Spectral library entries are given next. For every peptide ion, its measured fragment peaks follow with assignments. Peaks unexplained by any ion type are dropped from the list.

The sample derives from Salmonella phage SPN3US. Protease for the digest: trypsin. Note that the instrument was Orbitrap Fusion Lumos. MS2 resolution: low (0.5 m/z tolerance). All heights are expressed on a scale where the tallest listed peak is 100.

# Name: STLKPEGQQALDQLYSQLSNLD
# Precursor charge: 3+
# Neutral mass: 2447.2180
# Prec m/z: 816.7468
1. peak 136.14 55 imm(Y)
2. peak 189.11 29 b2
3. peak 247.08 100 y2
4. peak 284.29 72 b3-H2O
5. peak 357.24 90 b7++
6. peak 421.35 50 b8++
7. peak 430.29 57 b4
8. peak 485.40 83 b9++
9. peak 520.72 80 b10++
10. peak 544.22 32 y5-NH3
11. peak 561.17 25 y5
12. peak 656.36 27 b6
13. peak 671.27 29 y6-H2O
14. peak 713.25 26 b7
15. peak 755.46 47 b14++
16. peak 841.27 35 b8
17. peak 969.38 29 b9
18. peak 1040.53 46 b10
Confidence in the match: confident

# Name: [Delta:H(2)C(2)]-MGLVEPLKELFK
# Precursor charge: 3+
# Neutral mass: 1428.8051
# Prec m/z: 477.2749
1. peak 120.10 84 imm(F)
2. peak 129.14 89 y1-H2O
3. peak 130.09 93 a1
4. peak 147.15 54 y1
5. peak 187.10 61 a2
6. peak 215.14 100 b2
7. peak 276.22 27 y2-H2O
8. peak 294.19 27 y2
9. peak 328.14 87 b3
10. peak 389.25 33 y6++ or y3-H2O
11. peak 399.24 26 a4
12. peak 406.22 41 y10+++
13. peak 427.18 36 b4
14. peak 437.87 87 y7++
15. peak 536.22 28 y4
16. peak 551.85 42 y9++
17. peak 664.27 42 y5
18. peak 874.46 67 y7
Confidence in the match: fairly confident